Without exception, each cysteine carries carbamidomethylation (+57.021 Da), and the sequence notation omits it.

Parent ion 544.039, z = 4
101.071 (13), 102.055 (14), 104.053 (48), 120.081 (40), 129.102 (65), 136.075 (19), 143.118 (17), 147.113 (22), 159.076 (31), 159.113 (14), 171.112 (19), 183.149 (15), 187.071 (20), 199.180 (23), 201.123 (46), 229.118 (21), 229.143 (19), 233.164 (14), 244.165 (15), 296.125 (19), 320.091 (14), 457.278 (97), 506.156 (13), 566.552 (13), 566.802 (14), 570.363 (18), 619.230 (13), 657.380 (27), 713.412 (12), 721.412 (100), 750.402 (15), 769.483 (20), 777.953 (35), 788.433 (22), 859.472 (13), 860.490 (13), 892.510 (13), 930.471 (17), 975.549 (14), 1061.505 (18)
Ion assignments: 147.11 -> y1, 657.38 -> y11(2+), 721.41 -> y13(2+), 777.95 -> y14(2+), 187.07 -> b2, 506.16 -> b5, 129.10 -> y1-H2O, 159.08 -> a2, 320.09 -> internal GM[+15.9949]D, 102.06 -> immonium E, 104.05 -> immonium M, 120.08 -> immonium F
Top candidate: DAGM[+15.9949]DILGAAFRPIPDELKK, 90%
PTMs: oxidation on M4; Elemental formula: C96H157N25O30S; Calculated monoisotopic mass: 2172.1249 Da; Bonds covered: 6 of 19; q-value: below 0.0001; Precursor neutral mass: 2172.127 Da; Order not shown by the fragments: D1-A2, G3-D5, G8-A9, A10-K19
Probably co-isolated: MGNLKDLASMIPGVGK, 3+, precursor 544.29. Ions: 457.28 -> y5, 570.36 -> y6, 788.43 -> y8, 859.47 -> y9, 930.47 -> b9, 1061.51 -> b10

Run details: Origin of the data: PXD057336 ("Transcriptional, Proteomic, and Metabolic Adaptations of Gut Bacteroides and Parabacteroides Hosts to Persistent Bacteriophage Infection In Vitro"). Enzyme: trypsin. Setup: Orbitrap Exploris 480, HCD.